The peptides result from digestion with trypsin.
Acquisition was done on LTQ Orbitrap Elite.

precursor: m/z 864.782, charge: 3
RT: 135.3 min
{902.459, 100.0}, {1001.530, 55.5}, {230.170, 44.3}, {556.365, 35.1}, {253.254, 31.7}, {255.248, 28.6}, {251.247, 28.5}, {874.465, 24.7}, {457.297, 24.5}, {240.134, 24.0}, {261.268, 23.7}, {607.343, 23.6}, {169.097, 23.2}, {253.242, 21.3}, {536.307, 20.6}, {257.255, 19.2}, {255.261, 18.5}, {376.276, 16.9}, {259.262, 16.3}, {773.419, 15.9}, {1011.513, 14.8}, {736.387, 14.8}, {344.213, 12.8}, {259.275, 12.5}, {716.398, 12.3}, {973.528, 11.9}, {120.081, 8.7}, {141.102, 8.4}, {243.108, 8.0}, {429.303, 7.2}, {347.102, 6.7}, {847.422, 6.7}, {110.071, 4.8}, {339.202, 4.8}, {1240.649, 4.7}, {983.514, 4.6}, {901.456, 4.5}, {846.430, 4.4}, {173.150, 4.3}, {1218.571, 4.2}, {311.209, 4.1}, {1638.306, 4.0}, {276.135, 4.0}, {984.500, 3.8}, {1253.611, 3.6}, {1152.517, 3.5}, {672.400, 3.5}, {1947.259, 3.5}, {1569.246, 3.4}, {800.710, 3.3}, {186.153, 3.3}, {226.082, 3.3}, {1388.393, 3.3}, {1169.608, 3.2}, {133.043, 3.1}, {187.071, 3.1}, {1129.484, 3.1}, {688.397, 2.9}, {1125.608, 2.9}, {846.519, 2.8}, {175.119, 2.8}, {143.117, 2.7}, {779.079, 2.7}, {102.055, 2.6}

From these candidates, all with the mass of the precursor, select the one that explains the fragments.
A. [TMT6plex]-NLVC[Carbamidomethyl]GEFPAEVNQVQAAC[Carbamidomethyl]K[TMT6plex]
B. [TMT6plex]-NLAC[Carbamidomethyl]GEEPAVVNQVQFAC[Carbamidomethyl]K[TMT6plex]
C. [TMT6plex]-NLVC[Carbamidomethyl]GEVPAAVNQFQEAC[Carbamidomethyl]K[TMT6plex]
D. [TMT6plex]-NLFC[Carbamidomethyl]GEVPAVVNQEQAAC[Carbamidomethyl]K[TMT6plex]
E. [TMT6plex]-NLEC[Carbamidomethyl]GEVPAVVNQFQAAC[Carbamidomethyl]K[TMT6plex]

C
Matches among the b and y ions: 9 for A, 5 for B, 15 for C, 5 for D and 5 for E.

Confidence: 0.99
Assignments: 376.276 (y1 +K[TMT6plex]), 536.307 (y2 +C[Carbamidomethyl]), 607.343 (y3 +A), 736.387 (y4 +E), 1011.513 (y6 +FQ), 1253.611 (y8 +NQ), 344.213 (b1 +[TMT6plex]-N), 457.297 (b2 +L), 556.365 (b3 +V), 716.398 (b4 +C[Carbamidomethyl]), 773.419 (b5 +G), 902.459 (b6 +E), 1001.530 (b7 +V), 1169.608 (b9 +PA), 1240.649 (b10 +A), 846.430 (y5-H2O), 847.422 (y5-NH3), 901.456 (y14-H2O^2+), 983.514 (b7-H2O), 984.500 (b7-NH3), 429.303 (a2), 688.397 (a4), 874.465 (a6), 973.528 (a7), 141.102 (int PA-CO), 169.097 (int PA), 187.071 (int GE), 240.134 (int PAA), 243.108 (int NQ), 276.135 (int QF), 339.202 (int VPAA), 347.102 (int C[Carbamidomethyl]GE), 102.055 (immonium E), 120.081 (immonium F), 133.043 (immonium C(cam)), 230.170 (intact tag)